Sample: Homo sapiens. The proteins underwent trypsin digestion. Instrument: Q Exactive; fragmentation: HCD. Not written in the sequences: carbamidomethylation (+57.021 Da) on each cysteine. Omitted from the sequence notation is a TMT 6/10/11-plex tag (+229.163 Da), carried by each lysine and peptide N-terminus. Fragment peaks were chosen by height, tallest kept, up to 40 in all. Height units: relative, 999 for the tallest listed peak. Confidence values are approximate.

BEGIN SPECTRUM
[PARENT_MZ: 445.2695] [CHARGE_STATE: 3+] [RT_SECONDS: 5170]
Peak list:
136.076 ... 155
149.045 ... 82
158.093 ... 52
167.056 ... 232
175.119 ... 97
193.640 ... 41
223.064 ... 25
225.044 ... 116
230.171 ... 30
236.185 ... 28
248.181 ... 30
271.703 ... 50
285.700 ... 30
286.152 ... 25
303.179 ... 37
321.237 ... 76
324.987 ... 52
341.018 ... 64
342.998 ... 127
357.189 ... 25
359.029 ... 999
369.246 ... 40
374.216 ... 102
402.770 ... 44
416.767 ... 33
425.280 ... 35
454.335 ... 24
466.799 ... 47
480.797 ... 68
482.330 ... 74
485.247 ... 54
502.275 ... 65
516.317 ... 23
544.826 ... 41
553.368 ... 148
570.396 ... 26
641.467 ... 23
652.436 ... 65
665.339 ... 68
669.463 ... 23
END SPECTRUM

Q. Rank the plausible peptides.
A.
#1 RLAVYQAGAR (confidence 0.99)

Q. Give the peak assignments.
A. 136.08 imm Y, 553.37 b3-NH3+, 374.22 y4+, 175.12 y1+, 482.33 b2-NH3+, 480.80 b6++, 665.34 y6+, 502.28 y5+, 652.44 b4-NH3+, 485.25 y5-NH3+, 158.09 y1-NH3+, 544.83 b8++, 193.64 b1++, 303.18 y3+, 416.77 b5++, 230.17 tag ion, 285.70 b3++, 570.40 b3+, 286.15 y3-NH3+, 357.19 y4-NH3+, 669.46 b4+, 516.32 b7++, 641.47 a4+

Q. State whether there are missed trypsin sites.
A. Cleavage did not occur after R1; the total is 1.